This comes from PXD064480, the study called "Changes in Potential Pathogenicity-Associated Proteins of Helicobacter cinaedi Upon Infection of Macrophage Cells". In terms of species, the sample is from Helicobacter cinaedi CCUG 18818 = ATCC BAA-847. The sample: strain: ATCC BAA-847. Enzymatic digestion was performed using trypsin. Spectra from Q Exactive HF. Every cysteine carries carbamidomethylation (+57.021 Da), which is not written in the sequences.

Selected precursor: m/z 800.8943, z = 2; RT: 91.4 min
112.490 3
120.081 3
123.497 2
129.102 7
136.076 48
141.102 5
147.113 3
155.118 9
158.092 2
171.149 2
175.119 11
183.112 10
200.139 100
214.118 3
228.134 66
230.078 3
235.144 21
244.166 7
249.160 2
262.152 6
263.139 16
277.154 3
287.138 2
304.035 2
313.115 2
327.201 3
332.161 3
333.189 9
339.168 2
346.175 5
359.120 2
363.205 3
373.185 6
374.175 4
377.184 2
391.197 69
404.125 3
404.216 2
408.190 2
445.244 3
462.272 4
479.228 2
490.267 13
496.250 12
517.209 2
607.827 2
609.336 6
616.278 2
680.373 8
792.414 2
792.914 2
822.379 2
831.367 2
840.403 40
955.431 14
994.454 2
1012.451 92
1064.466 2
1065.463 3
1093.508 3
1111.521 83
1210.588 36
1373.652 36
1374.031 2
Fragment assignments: 175.119 -> y1 | 262.152 -> y2 | 333.189 -> y3 | 496.250 -> y4 | 609.336 -> y5 | 680.373 -> y6 | 840.403 -> y7 | 955.431 -> y8 | 1012.451 -> y9 | 1111.521 -> y10 | 1210.588 -> y11 | 1373.652 -> y12 | 228.134 -> b2 | 391.197 -> b3 | 490.267 -> b4 | 158.092 -> y1-NH3 | 479.228 -> y4-NH3 | 1093.508 -> y10-H2O | 373.185 -> b3-H2O | 374.175 -> b3-NH3 | 200.139 -> a2 | 363.205 -> a3 | 462.272 -> a4 | 235.144 -> int YV-CO | 249.160 -> int IY-CO | 263.139 -> int YV | 277.154 -> int IY | 404.125 -> int GDCA | 136.076 -> immonium Y
Call: NIYVVGDCALYASR (0.99)
Modified residues: only the fixed ones
Share of listed intensity explained: 87%
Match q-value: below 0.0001
Stretches of unproven order: N1-I2